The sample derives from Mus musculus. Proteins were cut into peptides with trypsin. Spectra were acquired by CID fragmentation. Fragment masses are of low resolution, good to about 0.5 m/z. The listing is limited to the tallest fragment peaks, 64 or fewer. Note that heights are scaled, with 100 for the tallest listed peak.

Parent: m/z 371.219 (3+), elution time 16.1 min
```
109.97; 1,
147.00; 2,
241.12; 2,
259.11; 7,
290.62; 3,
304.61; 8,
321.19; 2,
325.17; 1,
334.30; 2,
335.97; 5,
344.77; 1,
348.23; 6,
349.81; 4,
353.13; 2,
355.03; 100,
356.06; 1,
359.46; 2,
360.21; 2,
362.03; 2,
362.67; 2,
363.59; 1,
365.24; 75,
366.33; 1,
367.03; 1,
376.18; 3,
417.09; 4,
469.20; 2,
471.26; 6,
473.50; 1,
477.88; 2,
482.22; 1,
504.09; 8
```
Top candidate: [+229.1629]-LQHSIER
How sure: 0.95
PTMs: a TMT 6/10/11-plex tag on the N-terminus; Calculated monoisotopic mass: 1110.6348 Da; Intensity explained: 42%; Precursor neutral mass: 1110.635 Da
Peak annotations:
  417.09 y3
  504.09 y4
  321.19 y5++
  471.26 b2
  304.61 b3++
  348.23 b4++
  365.24 p-H2O+++